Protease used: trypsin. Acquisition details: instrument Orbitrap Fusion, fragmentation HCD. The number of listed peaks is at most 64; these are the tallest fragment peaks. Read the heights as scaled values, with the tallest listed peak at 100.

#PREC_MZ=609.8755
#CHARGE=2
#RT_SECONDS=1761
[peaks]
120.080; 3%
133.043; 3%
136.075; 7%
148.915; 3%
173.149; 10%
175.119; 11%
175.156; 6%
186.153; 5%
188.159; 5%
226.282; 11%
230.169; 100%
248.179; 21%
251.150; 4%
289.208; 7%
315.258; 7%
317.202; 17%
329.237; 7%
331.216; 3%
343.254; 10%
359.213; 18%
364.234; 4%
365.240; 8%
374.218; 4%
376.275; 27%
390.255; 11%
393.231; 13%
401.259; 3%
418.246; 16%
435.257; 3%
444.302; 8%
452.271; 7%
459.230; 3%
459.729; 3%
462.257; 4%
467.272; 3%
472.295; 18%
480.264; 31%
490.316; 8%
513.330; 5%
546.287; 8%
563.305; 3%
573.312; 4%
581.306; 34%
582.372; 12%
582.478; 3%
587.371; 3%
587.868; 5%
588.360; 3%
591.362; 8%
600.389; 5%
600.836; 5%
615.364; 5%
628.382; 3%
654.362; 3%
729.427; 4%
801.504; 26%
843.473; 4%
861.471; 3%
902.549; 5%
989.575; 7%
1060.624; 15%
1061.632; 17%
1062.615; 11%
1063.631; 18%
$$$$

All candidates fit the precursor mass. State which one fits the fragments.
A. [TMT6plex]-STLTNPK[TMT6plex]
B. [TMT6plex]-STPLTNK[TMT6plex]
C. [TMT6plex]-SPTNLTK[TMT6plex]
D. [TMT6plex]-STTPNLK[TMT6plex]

B fits best. Ion types: b and y; matched: 8 for A, 11 for B, 4 for C and 7 for D.

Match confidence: 0.95
Matched peaks: 230.169 (tag ion), 376.275 (y1+), 801.504 (y5+), 317.202 (b1+), 418.246 (b2+), 390.255 (a2+), 591.362 (y3+), 490.316 (y2+), 289.208 (a1+), 902.549 (y6+), 600.389 (a4+), 729.427 (b5+), 843.473 (b6+), 628.382 (b4+), 401.259 (y5++)